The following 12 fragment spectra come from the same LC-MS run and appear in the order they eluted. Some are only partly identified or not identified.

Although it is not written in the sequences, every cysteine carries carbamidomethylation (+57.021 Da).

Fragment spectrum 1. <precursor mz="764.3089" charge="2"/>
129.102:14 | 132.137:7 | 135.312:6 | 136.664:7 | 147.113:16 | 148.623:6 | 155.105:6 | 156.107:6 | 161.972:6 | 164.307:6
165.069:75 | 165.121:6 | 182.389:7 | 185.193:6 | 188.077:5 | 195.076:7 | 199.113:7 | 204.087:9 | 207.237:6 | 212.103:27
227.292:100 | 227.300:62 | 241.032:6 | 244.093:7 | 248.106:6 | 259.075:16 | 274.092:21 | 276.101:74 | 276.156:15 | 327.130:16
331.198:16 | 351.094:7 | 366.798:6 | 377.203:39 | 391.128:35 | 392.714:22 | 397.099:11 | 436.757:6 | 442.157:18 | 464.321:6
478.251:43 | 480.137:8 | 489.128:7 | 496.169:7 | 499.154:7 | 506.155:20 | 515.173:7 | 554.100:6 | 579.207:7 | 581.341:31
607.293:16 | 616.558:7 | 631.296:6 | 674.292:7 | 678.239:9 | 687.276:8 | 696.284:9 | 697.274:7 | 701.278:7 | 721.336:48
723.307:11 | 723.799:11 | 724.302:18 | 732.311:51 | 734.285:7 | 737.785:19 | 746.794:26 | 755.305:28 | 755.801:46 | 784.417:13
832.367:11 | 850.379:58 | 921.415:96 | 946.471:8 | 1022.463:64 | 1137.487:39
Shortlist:
  M(+15.99)QN(+0.98)DTAENETTEK (98%)
Mods: oxidation on M1 and deamidation on N3 | Backbone bonds with an ion: 11 of 12
Identified fragments: y1 = 147.113, y2 = 276.156, y3 = 377.203, y4 = 478.251, y5 = 607.293, y6 = 721.336, y7 = 850.379, y8 = 921.415, y9 = 1022.463, y10 = 1137.487, b2 = 276.101, b3 = 391.128, b4 = 506.155, b6 = 678.239, y1-18 = 129.102, y7-18 = 832.367, b2-64 = 212.103, b2-17 = 259.075, b3-64 = 327.130, b4-64 = 442.157, b4-17 = 489.128, a2 = 248.106, parent-64(2+) = 732.311, parent-18(2+) = 755.305, parent-17(2+) = 755.801, internal QN(+0.98) = 244.093

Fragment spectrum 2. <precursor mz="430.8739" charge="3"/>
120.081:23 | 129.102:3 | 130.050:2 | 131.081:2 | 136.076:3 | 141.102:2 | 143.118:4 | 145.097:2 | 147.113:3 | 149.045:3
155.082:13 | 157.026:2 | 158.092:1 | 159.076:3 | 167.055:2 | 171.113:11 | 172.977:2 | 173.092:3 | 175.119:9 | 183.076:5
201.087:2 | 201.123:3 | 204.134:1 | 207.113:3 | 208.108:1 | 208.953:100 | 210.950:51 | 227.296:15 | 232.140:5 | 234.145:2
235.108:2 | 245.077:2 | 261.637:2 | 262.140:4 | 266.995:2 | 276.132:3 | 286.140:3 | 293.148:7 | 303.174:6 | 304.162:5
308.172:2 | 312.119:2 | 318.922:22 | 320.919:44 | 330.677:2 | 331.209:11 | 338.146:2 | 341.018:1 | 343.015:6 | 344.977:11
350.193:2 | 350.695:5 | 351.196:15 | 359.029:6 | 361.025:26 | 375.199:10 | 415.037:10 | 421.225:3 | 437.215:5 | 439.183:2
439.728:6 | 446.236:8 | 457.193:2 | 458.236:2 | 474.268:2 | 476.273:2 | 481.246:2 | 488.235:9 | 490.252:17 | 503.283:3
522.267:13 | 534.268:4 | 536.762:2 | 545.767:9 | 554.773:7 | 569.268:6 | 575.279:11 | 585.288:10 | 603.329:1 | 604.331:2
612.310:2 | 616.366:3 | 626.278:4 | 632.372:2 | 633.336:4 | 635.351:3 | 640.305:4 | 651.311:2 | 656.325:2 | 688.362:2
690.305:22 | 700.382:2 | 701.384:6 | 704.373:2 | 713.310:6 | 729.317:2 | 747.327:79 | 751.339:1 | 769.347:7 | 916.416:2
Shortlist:
  EAE(-18.01)TRAEFAER (70%)
  EAET(-18.01)RAEFAER (15%)
  E(-18.01)AETRAEFAER (5%)
Identified fragments for the first candidate: y1 = 175.119, y2 = 304.162, y3 = 375.199, y4 = 522.267, y4(2+) = 261.637, y5 = 651.311, y7(2+) = 439.728, y8(2+) = 490.252, y9(2+) = 545.767, b2 = 201.087, b3 = 312.119, b5 = 569.268, b6 = 640.305, b7 = 769.347, b8 = 916.416, y1-17 = 158.092, y8-18(2+) = 481.246, y9-18(2+) = 536.762, b2-18 = 183.076, b5-18(2+) = 276.132, b7-18 = 751.339, a2 = 173.092, a6 = 612.310, imm F = 120.081

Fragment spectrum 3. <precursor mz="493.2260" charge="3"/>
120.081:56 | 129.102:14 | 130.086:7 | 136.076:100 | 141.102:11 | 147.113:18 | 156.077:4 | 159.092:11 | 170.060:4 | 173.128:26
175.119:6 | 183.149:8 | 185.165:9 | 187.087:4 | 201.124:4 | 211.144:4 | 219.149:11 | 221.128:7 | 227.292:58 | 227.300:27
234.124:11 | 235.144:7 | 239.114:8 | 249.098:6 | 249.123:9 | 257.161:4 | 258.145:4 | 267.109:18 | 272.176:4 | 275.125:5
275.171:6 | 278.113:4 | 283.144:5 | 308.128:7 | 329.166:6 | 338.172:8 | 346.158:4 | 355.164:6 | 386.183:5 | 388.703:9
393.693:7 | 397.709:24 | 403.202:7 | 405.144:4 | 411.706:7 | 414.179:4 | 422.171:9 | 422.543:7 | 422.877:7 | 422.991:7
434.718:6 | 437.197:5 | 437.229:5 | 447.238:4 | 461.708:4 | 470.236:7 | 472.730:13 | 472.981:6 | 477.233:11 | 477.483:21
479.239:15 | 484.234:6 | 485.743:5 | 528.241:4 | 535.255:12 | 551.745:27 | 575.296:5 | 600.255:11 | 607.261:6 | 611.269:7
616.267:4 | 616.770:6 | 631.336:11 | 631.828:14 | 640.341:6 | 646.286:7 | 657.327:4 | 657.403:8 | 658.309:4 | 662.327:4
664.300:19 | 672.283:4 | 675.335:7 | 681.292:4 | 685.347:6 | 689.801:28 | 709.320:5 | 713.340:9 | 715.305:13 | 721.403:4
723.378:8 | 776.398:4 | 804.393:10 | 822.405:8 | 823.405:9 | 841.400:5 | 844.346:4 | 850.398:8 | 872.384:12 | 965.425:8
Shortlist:
  VFEHDSVELN(+0.98)CK (99%)
Mods: deamidation on N10 | Backbone bonds with an ion: 10 of 11
Identified fragments: y1 = 147.113, y3 = 422.171, y4 = 535.255, y5 = 664.300, y7 = 850.398, y8 = 965.425, y9(2+) = 551.745, y10(2+) = 616.267, y11(2+) = 689.801, b6 = 715.305, y1-18 = 129.102, y1-17 = 130.086, y3-17 = 405.144, y5-18 = 646.286, y10-18(2+) = 607.261, y11-17(2+) = 681.292, a2 = 219.149, internal FEH = 414.179, imm F = 120.081, y10(2+) iso1 = 616.770

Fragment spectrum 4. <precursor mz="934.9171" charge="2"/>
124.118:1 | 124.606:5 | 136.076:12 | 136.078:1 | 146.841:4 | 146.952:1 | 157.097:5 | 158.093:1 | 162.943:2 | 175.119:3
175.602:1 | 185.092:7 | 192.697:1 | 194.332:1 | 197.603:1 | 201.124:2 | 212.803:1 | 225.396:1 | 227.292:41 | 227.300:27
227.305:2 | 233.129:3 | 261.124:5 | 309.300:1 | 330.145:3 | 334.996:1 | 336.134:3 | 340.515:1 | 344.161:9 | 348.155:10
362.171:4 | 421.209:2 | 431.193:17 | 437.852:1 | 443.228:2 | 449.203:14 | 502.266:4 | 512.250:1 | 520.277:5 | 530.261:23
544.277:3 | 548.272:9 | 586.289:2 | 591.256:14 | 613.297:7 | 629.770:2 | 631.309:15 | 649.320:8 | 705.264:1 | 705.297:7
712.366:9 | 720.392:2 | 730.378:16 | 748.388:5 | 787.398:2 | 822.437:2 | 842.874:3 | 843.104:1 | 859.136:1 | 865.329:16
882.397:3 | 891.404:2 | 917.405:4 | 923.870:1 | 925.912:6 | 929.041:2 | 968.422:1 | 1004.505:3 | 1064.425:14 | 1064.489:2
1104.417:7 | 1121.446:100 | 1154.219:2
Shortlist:
  SPYTVTVGQACN(+0.98)PSACR (55%)
  SPYTVTVGQACNPSACR(+0.98) (15%)
Identified fragments for the first candidate: y1 = 175.119, y6 = 705.297, y7 = 865.329, y9 = 1064.425, y10 = 1121.446, y15(2+) = 842.874, y16(2+) = 891.404, b2 = 185.092, b3 = 348.155, b4 = 449.203, b5 = 548.272, b6 = 649.320, b7 = 748.388, b10 = 1004.505, y1-17 = 158.093, y10-17 = 1104.417, y16-18(2+) = 882.397, b3-18 = 330.145, b4-18 = 431.193, b5-18 = 530.261, b6-18 = 631.309, b7-18 = 730.378, b8-18 = 787.398, a2 = 157.097, a4 = 421.209, a5 = 520.277, a7 = 720.392, parent-18(2+) = 925.912, internal TV = 201.124, internal PY-28 = 233.129, internal PY = 261.124, internal PYT-18 = 344.161, internal PYT = 362.171, imm Y = 136.076

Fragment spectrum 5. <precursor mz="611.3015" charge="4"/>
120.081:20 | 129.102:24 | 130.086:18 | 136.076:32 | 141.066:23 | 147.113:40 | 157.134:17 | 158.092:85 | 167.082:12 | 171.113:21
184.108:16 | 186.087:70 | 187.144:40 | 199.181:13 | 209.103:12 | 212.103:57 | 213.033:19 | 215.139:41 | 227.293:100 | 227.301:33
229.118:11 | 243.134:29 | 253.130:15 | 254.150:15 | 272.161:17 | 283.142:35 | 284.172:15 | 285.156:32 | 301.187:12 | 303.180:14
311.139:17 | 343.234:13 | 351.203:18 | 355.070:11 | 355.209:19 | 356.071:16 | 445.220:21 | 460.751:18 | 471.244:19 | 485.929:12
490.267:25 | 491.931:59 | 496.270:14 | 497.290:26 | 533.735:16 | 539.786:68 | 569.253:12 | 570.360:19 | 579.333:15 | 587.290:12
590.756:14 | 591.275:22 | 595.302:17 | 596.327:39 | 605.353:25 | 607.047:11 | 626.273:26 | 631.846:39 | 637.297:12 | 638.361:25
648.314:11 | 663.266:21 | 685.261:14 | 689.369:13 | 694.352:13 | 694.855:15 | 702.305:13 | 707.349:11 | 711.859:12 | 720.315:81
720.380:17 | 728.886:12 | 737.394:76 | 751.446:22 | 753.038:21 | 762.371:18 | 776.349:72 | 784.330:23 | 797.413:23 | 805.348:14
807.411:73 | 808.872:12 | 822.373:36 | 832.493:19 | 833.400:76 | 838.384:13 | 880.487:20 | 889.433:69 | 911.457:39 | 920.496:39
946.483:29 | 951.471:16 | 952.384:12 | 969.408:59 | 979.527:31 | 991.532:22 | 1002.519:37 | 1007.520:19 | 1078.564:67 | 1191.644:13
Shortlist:
  NAVAHVDDM(+15.99)PNALSALSDLHAHK (99%)
Mods: oxidation on M9 | Backbone bonds with an ion: 17 of 22
Identified fragments: y1 = 147.113, y2 = 284.172, y3 = 355.209, y5 = 605.353, y5(2+) = 303.180, y6 = 720.380, y7 = 807.411, y8 = 920.496, y8(2+) = 460.751, y9 = 991.532, y9(2+) = 496.270, y10 = 1078.564, y10(2+) = 539.786, y11 = 1191.644, y11(2+) = 596.327, y12(2+) = 631.846, y14(2+) = 737.394, y14(3+) = 491.931, y21(3+) = 753.038, b2 = 186.087, b3 = 285.156, b7 = 707.349, b8 = 822.373, b9 = 969.408, b10(2+) = 533.735, b11(2+) = 590.756, b12(2+) = 626.273, y1-18 = 129.102, y1-17 = 130.086, y14-17(2+) = 728.886, b8-17 = 805.348, b9-17 = 952.384, a2 = 158.092, parent-64(4+) = 595.302, parent-17(4+) = 607.047, internal ALS-18 = 254.150, internal ALS = 272.161, internal PNA = 283.142

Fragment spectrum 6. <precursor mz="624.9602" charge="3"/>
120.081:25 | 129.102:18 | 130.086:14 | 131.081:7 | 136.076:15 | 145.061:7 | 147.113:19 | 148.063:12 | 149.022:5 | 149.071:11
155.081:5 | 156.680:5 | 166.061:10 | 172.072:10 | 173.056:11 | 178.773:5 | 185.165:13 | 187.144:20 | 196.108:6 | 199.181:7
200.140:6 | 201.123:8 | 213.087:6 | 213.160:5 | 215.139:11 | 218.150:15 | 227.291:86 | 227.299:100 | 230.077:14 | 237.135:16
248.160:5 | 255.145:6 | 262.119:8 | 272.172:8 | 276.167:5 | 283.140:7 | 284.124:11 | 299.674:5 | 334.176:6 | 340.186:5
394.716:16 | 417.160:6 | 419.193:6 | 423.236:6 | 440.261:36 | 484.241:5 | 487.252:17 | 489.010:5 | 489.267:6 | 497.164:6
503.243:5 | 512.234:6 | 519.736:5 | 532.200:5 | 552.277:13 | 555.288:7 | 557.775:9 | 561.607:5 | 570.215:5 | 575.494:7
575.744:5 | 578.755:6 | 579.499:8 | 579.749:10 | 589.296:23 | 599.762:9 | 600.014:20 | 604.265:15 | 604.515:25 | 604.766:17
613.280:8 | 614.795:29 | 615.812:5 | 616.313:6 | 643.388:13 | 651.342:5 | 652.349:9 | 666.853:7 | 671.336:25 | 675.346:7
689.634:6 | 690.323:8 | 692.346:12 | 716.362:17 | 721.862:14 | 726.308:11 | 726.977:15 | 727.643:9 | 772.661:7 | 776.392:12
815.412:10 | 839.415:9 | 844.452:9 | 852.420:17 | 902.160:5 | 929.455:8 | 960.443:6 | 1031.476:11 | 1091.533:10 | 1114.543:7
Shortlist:
  N(+0.98)GGSNTLNFQFHDPAPR (95%)
Mods: deamidation on N1 | Backbone bonds with an ion: 12 of 16
Identified fragments: y2 = 272.172, y4 = 440.261, y5 = 555.288, y6 = 692.346, y7 = 839.415, y8(2+) = 484.241, y9 = 1114.543, y9(2+) = 557.775, y10(2+) = 614.795, y11(2+) = 671.336, y12(2+) = 721.862, b2 = 173.056, b3 = 230.077, b6 = 532.200, y2-17 = 255.145, y4-17 = 423.236, a2 = 145.061, imm F = 120.081

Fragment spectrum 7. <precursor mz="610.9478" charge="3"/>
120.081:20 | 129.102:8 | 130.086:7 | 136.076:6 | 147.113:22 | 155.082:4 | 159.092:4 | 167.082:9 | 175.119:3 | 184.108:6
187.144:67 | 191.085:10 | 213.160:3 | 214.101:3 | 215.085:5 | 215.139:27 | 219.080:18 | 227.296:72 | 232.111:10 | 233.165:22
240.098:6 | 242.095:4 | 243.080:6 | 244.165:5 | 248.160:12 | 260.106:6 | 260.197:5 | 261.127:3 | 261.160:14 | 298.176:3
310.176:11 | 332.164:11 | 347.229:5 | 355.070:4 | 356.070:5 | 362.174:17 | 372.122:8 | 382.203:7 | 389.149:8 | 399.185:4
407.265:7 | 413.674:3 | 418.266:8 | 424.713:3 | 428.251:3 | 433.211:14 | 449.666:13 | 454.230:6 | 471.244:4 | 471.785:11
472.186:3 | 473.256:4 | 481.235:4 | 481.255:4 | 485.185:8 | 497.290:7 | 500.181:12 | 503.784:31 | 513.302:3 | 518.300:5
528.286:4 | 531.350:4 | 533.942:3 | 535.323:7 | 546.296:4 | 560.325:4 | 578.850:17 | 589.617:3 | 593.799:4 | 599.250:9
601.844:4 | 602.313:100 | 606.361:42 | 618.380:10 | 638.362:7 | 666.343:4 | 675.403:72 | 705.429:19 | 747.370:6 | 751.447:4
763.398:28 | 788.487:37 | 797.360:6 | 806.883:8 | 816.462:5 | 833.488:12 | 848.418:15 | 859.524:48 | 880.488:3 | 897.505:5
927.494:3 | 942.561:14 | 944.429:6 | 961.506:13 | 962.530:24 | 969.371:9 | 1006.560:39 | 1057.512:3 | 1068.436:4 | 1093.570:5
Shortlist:
  M(+15.99)APYQGPDAVPGALDYK, carrying a sodium ion in place of a proton (+21.982 Da) at an undetermined site (25%)
Identified fragments: y1 = 147.113, y2 = 310.176, y6 = 666.343, y7 = 763.398, y7(2+) = 382.203, y15(2+) = 806.883, b2 = 219.080, b9 = 969.371, b10 = 1068.436, y1-18 = 129.102, y1-17 = 130.086, b2-64 = 155.082, a2 = 191.085, parent-64(3+) = 589.617, imm Y = 136.076

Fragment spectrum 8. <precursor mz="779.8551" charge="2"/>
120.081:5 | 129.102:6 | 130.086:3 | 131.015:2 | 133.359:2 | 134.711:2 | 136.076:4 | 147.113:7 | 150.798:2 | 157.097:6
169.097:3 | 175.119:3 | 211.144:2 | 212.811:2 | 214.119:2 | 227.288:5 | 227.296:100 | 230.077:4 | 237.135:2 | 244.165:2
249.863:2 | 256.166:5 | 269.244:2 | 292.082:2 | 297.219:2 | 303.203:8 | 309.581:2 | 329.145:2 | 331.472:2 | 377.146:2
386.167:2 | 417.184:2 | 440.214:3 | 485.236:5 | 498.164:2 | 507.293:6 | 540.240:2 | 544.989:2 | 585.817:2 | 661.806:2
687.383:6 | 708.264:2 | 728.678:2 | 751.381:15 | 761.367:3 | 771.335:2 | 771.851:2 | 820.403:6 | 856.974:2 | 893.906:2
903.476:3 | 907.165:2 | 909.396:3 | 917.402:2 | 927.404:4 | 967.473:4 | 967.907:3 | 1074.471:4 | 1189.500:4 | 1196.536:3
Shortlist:
  VGVNDFCP(+15.99)M(+15.99)GFGVK (70%)
Identified fragments: y1 = 147.113, y3 = 303.203, y5 = 507.293, y8 = 927.404, y9 = 1074.471, y10 = 1189.500, b2 = 157.097, b3 = 256.166, b5 = 485.236, y1-17 = 130.086, a2 = 129.102, parent-17(2+) = 771.335, internal VND = 329.145, internal NDF = 377.146, internal GVND = 386.167, imm F = 120.081

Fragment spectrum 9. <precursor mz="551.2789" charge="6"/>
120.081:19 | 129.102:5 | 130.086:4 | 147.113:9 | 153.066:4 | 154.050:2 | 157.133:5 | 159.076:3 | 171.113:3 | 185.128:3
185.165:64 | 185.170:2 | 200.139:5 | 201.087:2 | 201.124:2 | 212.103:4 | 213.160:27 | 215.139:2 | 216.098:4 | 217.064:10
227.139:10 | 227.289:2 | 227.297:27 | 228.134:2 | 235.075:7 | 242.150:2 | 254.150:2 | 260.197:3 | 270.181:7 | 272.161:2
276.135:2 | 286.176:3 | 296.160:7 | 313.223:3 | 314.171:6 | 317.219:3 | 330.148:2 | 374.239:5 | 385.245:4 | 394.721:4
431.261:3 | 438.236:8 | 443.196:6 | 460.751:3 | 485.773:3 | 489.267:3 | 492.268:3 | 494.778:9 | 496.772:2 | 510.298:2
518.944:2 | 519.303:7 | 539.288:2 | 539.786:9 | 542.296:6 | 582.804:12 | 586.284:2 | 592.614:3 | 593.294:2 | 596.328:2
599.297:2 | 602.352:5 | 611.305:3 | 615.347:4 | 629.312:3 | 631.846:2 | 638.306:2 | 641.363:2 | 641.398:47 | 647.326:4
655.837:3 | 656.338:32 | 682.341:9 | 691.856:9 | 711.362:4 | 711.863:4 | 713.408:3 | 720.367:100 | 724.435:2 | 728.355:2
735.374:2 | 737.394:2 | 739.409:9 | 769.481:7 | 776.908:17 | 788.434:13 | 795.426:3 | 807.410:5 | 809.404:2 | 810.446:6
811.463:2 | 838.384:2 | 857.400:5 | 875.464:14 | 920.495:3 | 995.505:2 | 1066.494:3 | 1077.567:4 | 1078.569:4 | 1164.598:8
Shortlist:
  K(+162.05)VADALTNAVAHVDDM(+15.99)PNALSALSDLHAHK (40%)
Identified fragments: y1 = 147.113, y4 = 492.268, y7 = 807.410, y8 = 920.495, y8(2+) = 460.751, y10 = 1078.569, y10(2+) = 539.786, y11(2+) = 596.328, y12(2+) = 631.846, y14(2+) = 737.394, b5 = 647.326, y1-18 = 129.102, y1-17 = 130.086, b5-18 = 629.312, internal AVA = 242.150, internal ALS-18 = 254.150, internal ALS = 272.161, internal ALT = 286.176, internal LSAL = 385.245

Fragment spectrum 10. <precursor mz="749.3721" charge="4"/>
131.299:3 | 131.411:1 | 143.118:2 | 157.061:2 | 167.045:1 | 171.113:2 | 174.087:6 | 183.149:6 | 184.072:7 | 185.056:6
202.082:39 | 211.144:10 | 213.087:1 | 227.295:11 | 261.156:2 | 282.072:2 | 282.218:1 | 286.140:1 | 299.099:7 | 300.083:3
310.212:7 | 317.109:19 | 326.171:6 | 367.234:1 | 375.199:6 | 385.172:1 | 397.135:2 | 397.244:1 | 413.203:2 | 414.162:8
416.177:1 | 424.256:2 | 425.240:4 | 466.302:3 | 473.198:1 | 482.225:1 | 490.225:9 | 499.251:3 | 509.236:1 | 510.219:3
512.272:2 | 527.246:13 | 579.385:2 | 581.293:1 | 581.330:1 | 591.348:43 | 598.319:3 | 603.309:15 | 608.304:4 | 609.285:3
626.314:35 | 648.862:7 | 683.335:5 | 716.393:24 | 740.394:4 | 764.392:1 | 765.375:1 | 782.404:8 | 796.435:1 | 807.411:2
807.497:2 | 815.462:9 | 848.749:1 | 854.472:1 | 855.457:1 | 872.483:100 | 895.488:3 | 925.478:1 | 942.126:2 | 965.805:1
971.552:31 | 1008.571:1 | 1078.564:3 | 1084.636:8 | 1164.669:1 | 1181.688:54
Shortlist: no confident match

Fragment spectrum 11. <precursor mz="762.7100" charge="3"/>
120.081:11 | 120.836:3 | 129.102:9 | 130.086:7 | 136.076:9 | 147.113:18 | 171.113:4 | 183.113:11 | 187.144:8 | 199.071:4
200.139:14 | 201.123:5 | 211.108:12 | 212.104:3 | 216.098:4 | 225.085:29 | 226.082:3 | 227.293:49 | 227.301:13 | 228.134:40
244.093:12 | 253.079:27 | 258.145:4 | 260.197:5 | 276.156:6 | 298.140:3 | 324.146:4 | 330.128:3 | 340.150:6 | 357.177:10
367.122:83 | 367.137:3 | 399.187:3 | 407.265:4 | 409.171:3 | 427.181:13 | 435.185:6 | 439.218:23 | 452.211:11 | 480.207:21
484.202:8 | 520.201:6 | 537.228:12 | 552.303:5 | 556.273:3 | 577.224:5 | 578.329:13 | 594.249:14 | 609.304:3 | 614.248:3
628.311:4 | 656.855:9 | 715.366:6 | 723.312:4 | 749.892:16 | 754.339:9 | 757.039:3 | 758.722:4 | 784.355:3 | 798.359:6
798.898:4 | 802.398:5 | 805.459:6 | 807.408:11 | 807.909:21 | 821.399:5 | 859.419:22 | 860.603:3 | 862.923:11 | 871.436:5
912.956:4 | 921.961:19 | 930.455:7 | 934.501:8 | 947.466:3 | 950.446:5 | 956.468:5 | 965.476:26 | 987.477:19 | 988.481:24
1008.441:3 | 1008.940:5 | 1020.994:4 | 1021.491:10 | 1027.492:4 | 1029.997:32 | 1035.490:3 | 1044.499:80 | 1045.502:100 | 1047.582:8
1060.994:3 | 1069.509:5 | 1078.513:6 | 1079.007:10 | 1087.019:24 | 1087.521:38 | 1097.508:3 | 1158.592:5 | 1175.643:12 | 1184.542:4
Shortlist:
  INESTQN(+0.98)WHQLENIGNFIK (95%)
Mods: deamidation on N7 | Backbone bonds with an ion: 17 of 18
Identified fragments: y1 = 147.113, y2 = 260.197, y3 = 407.265, y5 = 578.329, y7 = 805.459, y8 = 934.501, y9 = 1047.582, y10 = 1175.643, y11(2+) = 656.855, y12(2+) = 749.892, y13(2+) = 807.408, y14(2+) = 871.436, y15(2+) = 921.961, y16(2+) = 965.476, y17(2+) = 1029.997, y18(2+) = 1087.019, b2 = 228.134, b3 = 357.177, b13(2+) = 798.359, y1-18 = 129.102, y1-17 = 130.086, y13-17(2+) = 798.898, y14-17(2+) = 862.923, y15-18(2+) = 912.956, y16-18(2+) = 956.468, y17-18(2+) = 1020.994, y17-17(2+) = 1021.491, y18-17(2+) = 1078.513, b2-17 = 211.108, b3-17 = 340.150, b4-17 = 427.181, a2 = 200.139, parent-17(3+) = 757.039, imm F = 120.081, y13(2+) iso1 = 807.909, y18-17(2+) iso1 = 1079.007, y18(2+) iso1 = 1087.521

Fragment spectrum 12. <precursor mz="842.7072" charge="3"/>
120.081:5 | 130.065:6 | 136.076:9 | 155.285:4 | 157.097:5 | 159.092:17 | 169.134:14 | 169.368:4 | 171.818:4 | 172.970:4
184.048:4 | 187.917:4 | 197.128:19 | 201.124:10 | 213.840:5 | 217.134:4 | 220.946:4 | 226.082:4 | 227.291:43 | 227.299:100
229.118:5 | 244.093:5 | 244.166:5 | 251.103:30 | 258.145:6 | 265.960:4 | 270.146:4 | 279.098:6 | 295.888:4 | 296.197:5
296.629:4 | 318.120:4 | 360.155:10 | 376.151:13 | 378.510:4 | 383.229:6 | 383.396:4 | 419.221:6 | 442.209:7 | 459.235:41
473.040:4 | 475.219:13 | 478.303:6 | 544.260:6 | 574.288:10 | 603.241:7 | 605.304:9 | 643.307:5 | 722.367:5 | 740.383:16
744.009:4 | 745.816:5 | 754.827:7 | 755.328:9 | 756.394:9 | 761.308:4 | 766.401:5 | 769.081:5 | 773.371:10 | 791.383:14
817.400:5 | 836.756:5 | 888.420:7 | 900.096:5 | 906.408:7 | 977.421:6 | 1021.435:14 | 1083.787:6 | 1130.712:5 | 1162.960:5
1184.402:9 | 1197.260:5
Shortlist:
  DYPVVSIEDPFDQDDWGAW(+15.99)QK (35%)
Identified fragments: y5 = 605.304, y6 = 791.383, y7 = 906.408, y8 = 1021.435, y12(2+) = 754.827, b2 = 279.098, b3 = 376.151, b4 = 475.219, b5 = 574.288, y2-17 = 258.145, y3-18 = 459.235, y12-18(2+) = 745.816, b6-18 = 643.307, b7-18 = 756.394, a2 = 251.103, internal PVV = 296.197, internal DPF = 360.155, internal PVVS = 383.229, internal PFDQD = 603.241, imm F = 120.081, imm Y = 136.076, imm W = 159.092, y12(2+) iso1 = 755.328

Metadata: The material is from Homo sapiens. Protease for the digest: trypsin. Mass spectrometer: Orbitrap Exploris 480. Fragmentation method: HCD.